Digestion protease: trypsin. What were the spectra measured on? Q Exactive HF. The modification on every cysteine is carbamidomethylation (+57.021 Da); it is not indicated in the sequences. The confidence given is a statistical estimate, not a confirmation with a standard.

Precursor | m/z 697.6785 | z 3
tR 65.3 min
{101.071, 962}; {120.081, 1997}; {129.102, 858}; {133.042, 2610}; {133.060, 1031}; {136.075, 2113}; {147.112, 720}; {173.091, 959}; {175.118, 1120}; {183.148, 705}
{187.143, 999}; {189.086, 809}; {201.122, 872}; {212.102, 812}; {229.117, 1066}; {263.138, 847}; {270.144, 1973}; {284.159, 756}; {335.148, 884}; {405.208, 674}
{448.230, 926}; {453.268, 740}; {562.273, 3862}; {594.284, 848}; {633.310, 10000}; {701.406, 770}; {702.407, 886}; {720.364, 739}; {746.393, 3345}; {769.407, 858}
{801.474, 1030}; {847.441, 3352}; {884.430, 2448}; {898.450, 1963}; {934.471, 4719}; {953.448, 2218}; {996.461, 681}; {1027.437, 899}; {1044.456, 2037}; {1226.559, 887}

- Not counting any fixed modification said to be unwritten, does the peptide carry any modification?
  None to report.

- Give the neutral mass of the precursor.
  That works out to 2090.014 Da: (m/z − 1.00728) × 3.

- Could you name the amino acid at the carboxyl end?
  That is arginine (R).

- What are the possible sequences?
  LPIENTTDCLSTLANLCR (0.99)

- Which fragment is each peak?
  133.042 is C(cam) immonium | 175.118 is y1 | 183.148 is a2 | 189.086 is internal ST | 201.122 is internal LS | 335.148 is y2 | 448.230 is y3 | 453.268 is b4 | 562.273 is y4 | 633.310 is y5 | 746.393 is y6 | 769.407 is b7 | 847.441 is y7 | 884.430 is b8 | 934.471 is y8 | 1027.437 is b9-NH3 | 1044.456 is b9 | 1226.559 is b11-H2O

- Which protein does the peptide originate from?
  Protein FAM49B-like (LOC116296881, A0A6P8I001, Actinia tenebrosa), residues 215 to 232.

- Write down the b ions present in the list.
  b4, b7, b8 and b9.